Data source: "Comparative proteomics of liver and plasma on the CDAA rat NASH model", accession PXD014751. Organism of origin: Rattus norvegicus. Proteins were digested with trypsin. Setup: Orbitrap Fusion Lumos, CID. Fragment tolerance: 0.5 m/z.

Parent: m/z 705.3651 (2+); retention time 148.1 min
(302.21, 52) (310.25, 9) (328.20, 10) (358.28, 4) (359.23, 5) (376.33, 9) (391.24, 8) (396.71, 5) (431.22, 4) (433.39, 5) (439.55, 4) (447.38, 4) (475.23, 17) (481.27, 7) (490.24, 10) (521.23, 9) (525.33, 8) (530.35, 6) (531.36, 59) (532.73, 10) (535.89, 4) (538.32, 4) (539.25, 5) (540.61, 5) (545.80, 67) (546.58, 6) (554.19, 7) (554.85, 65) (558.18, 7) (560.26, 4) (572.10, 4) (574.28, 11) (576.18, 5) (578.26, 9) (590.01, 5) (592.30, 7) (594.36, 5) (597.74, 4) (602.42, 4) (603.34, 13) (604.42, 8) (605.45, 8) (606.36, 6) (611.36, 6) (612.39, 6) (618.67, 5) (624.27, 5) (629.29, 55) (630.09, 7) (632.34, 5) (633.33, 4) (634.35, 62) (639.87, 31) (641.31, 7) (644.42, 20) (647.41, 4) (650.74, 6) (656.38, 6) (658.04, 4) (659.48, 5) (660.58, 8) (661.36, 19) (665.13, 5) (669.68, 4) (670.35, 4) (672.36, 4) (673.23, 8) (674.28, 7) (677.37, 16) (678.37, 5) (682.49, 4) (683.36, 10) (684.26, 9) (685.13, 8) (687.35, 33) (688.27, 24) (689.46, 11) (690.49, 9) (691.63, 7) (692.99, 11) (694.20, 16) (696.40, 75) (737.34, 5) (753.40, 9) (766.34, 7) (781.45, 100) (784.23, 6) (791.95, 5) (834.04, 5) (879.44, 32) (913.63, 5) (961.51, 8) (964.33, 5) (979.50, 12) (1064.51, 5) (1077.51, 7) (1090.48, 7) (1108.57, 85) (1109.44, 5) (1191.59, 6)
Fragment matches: y2 +PW = 302.21, y3 +E = 431.22, y5 +PT = 629.29, y6 +H = 766.34, y7 +L = 879.44, b3 +[TMT6plex]-SVD = 531.36, b4 +L = 644.42, b5 +H = 781.45, b7 +PT = 979.50, b7²⁺ = 490.24, b8 +E = 1108.57, b8²⁺ = 554.85, b9²⁺ +P = 603.34, y5-H2O = 611.36, b7-H2O = 961.51, b8-H2O = 1090.48, precursor-H2O²⁺ = 696.40, b8 iso1 = 1109.44
Best candidate: [TMT6plex]-SVDLHPTEPW, 99%
Calculated monoisotopic mass: 1408.7190 Da | Precursor mass error: -2.4 ppm | Share of listed intensity explained: 45% | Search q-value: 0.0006 | Protein match: Coatomer subunit beta' (Copb2, O35142) | Residues: 20-29 | Observed mass: 1408.716 Da